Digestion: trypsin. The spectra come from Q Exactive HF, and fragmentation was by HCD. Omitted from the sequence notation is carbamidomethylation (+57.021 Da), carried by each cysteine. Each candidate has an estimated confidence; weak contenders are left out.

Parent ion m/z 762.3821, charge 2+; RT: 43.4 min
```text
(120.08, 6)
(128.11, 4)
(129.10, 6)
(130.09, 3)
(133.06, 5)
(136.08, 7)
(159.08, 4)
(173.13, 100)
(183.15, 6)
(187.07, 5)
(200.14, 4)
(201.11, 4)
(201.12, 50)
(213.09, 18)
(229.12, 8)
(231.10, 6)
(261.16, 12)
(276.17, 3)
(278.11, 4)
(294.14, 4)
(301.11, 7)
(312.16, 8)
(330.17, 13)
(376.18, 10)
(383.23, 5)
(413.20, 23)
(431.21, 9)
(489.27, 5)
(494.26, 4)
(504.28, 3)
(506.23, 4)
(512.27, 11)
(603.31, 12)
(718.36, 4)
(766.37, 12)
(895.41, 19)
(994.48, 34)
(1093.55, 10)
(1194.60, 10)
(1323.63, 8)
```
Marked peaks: a2 = 173.13 | b2 = 201.12 | y8 = 994.48 | b4-18 = 413.20 | y7 = 895.41 | ET-18 internal = 213.09 | b3 = 330.17 | y6 = 766.37 | y5 = 603.31 | y2 = 261.16 | b5-18 = 512.27 | y9 = 1093.55 | y10 = 1194.60 | y3 = 376.18 | b4 = 431.21 | y11 = 1323.63 | b3-18 = 312.16 | VE internal = 229.12 | imm(Y) = 136.08 | y1-18 = 129.10 | ET internal = 231.10 | y4 = 489.27 | YN internal = 278.11 | VEYN internal = 506.23 | y1-17 = 130.09
Possible sequences:
1. SIETVVEYNLDNK - 0.99
Elemental formula: C66H106N16O25
Precursor mass error: -1.2 ppm
Matched intensity: 86%
Order not shown by the fragments: S1-I2, N12-K13